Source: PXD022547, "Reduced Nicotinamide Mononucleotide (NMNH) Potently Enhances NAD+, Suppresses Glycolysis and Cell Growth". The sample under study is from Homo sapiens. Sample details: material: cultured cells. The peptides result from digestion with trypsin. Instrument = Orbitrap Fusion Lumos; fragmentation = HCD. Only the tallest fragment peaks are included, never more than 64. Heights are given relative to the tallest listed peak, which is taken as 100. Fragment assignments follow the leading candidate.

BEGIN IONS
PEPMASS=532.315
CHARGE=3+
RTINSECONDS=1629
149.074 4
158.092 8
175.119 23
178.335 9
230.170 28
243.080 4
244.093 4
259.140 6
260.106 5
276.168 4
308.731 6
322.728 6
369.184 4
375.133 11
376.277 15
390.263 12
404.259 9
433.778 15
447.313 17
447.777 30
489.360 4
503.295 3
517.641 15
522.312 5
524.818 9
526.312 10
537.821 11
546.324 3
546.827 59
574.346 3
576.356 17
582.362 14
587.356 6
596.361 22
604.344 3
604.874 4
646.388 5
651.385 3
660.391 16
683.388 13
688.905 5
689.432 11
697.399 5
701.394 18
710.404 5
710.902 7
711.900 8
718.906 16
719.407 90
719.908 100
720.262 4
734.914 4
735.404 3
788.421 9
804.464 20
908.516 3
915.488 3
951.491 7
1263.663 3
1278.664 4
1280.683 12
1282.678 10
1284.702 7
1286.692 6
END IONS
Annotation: 175.119 y1 +R; 276.168 y2 +T; 503.295 y4 +VQ; 604.344 y5 +T; 701.394 y6 +P; 788.421 y7 +S; 951.491 y8 +Y; 322.728 b2²⁺ +[TMT6plex]-GK[TMT6plex]; 404.259 b3²⁺ +Y; 447.777 b4²⁺ +S; 546.827 b6²⁺ +PT; 596.361 b7²⁺ +V; 660.391 b8²⁺ +Q; 158.092 y1-NH3; 259.140 y2-NH3; 683.388 y6-H2O; 537.821 b6-H2O²⁺; 587.356 b7-H2O²⁺; 651.385 b8-H2O²⁺; 526.312 precursor-H2O³⁺; 230.170 tag ion
First choice: [TMT6plex]-GK[TMT6plex]YSPTVQTR (0.99)
Molecular formula: C65[13C]8H121N17[15N]2O20 | Monoisotopic mass: 1593.9244 Da | Share of listed intensity explained: 37% | From protein: Periplakin (PPL, O60437) | Species: Homo sapiens | Order not fixed by the main ion series: G1-K2